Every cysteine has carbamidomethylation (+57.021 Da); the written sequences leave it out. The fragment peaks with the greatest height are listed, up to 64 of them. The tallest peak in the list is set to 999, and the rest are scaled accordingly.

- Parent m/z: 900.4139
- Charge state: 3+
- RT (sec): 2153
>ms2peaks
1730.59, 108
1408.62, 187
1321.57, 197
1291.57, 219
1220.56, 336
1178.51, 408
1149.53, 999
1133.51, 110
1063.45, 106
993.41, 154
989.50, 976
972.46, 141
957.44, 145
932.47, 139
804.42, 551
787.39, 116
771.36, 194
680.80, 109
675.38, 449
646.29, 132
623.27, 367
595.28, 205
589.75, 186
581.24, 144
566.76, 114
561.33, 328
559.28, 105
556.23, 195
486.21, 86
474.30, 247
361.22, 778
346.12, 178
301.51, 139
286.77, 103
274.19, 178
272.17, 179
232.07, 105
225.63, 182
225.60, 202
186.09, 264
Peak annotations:
274.19	y2
361.22	y3
474.30	y4
561.33	y5
675.38	y6
804.42	y7
932.47	y8
989.50	y9
1149.53	y10
1220.56	y11
1408.62	y13
186.09	b2
486.21	b4
623.27	b5
1063.45	b9
1178.51	b10
589.75	b10^2
1291.57	b11
646.29	b11^2
787.39	y7-NH3
566.76	y10-NH3^2
581.24	b10-NH3^2
680.80	b12-H2O^2
232.07	internal AC
346.12	internal CGQ
556.23	internal PQNTD
Leading candidate: NANWHPQNTDLSTACGQENSISVR [almost certain, 99%]
Elemental formula: C110H171N37O41S
Mass error: +1.7 ppm
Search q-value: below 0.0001
Observed mass: 2698.220 Da

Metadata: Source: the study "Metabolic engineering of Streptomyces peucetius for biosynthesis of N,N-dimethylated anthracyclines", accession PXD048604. Species sampled: Streptomyces peucetius subsp. caesius. Protease: trypsin. The spectra come from Q Exactive HF, and fragmentation was by HCD.